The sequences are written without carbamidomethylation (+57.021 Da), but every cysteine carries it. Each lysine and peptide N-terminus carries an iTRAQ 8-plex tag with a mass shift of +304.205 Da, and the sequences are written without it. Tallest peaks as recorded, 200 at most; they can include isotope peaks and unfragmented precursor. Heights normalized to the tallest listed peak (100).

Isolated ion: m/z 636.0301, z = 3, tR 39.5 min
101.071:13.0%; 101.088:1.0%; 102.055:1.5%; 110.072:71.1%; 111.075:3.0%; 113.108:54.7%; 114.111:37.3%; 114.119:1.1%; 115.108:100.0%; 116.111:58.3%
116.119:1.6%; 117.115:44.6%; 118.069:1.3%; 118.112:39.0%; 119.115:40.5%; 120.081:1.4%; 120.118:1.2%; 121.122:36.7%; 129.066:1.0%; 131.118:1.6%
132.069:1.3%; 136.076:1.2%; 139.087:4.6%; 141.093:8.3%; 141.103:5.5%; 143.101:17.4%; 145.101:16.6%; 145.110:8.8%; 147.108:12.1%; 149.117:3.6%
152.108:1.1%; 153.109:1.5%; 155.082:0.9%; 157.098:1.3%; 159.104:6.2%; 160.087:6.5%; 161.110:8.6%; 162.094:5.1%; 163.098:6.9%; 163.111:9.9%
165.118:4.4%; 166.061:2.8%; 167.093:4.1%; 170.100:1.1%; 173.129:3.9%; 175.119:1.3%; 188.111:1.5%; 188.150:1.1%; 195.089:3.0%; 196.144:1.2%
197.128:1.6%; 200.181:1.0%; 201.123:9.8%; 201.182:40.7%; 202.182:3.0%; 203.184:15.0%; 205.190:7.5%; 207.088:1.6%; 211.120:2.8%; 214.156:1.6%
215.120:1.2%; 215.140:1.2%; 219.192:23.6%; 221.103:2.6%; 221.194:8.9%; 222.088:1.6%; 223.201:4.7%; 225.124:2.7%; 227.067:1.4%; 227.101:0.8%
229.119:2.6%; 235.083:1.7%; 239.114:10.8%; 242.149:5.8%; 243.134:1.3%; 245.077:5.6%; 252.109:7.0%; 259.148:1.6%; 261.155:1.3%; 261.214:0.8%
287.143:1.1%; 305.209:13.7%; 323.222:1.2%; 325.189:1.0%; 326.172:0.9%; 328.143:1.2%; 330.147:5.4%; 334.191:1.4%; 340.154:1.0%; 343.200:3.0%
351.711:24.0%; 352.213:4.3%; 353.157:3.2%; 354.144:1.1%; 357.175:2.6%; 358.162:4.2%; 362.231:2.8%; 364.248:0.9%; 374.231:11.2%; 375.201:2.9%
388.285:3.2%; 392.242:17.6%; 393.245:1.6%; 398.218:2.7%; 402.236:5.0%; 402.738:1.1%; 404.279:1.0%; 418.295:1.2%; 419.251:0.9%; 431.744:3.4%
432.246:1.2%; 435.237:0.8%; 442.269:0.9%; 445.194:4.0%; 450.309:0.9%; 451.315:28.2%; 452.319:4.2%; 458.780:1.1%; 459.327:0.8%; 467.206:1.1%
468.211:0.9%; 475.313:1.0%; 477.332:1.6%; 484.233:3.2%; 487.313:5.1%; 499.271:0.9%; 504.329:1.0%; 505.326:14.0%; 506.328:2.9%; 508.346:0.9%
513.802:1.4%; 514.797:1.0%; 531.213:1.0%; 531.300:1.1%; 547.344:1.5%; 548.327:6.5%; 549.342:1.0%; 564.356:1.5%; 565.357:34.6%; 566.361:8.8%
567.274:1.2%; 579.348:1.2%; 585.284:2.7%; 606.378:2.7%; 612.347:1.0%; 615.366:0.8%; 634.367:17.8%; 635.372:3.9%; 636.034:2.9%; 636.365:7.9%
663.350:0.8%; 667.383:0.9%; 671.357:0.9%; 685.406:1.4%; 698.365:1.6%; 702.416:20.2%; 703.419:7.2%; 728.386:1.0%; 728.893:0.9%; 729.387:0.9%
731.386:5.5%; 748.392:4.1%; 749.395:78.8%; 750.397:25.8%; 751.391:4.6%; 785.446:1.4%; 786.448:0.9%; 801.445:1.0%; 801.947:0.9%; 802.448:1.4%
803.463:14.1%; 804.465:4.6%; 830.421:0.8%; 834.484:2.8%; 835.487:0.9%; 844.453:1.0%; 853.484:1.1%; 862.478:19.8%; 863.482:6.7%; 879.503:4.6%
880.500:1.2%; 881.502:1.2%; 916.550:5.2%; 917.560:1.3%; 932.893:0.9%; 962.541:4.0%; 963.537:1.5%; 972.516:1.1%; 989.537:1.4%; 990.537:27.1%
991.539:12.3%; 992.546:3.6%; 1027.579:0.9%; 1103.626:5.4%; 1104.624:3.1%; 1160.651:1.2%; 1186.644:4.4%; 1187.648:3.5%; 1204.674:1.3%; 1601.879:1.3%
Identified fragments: 451.315 y_1 +K; 565.357 y_2 +N; 702.416 y_3 +H; 351.711 y_3 2+; 803.463 y_4 +T; 402.236 y_4 2+; 916.550 y_5 +L; 458.780 y_5 2+; 579.348 y_7 2+ +LQ; 392.242 b_1 +S; 505.326 b_2 +L; 634.367 b_3 +E; 749.395 b_4 +D; 862.478 b_5 +L; 990.537 b_6 +Q; 1103.626 b_7 +L; 1204.674 b_8 +T; 728.386 b_10 2+ +HN; 547.344 y_2-H2O; 548.327 y_2-NH3; 343.200 y_3-NH3 2+; 785.446 y_4-H2O; 1027.579 y_6-NH3; 513.802 y_6-H2O 2+; 487.313 b_2-H2O; 731.386 b_4-H2O; 972.516 b_6-H2O; 364.248 a_1; 477.332 a_2; 606.378 a_3; 834.484 a_5; 962.541 a_6; 636.034 precursor 3+; 197.128 internal LT-H2O; 201.123 internal DL-CO; 211.120 internal TH-CO; 214.156 internal LQ-CO; 215.140 internal LT; 221.103 internal TH-H2O; 225.124 internal LE-H2O; 227.067 internal ED-H2O; 229.119 internal DL; 239.114 internal TH; 242.149 internal LQ; 243.134 internal LE; 245.077 internal ED; 252.109 internal HN; 353.157 internal THN; 357.175 internal DLQ; 101.071 Imm-Q; 102.055 Imm-E; 110.072 Imm-H; 305.209 cleaved tag; 113.108 tag reporter; 114.111 tag reporter; 114.119 tag reporter; 115.108 tag reporter; 116.111 tag reporter; 116.119 tag reporter; 117.115 tag reporter; 118.112 tag reporter; 119.115 tag reporter; 120.118 tag reporter; 121.122 tag reporter; 111.075 Imm-H isotope; 352.213 y_3 2+ isotope; 393.245 b_1 isotope; 402.738 y_4 2+ isotope; 452.319 y_1 isotope; 506.328 b_2 isotope; 566.361 y_2 isotope; 635.372 b_3 isotope; 703.419 y_3 isotope; 728.893 b_10 2+ isotope; 750.397 b_4 isotope; 786.448 y_4-H2O isotope; 804.465 y_4 isotope; 835.487 a_5 isotope; 863.482 b_5 isotope; 917.560 y_5 isotope; 963.537 a_6 isotope; 991.539 b_6 isotope; 992.546 b_6 2nd isotope; 1104.624 b_7 isotope
Top hit: SLEDLQLTHNK [99%]
Modified residues: only the fixed ones; Molecular formula: C69[13C]14H140N22[15N]2O26; Theoretical neutral mass: 1905.0781 Da; Precursor error: -5.0 ppm; Share of listed intensity explained: 72%; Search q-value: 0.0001; Protein match: Lumican (LUM, P51884); Position in protein: 138-148; Organism: Homo sapiens

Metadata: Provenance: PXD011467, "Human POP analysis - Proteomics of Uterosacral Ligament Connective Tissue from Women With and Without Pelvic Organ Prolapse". Species of origin: Homo sapiens. The sample: material: uterosacral ligament connective tissue. Cleavage enzyme: trypsin. Spectra from Q Exactive.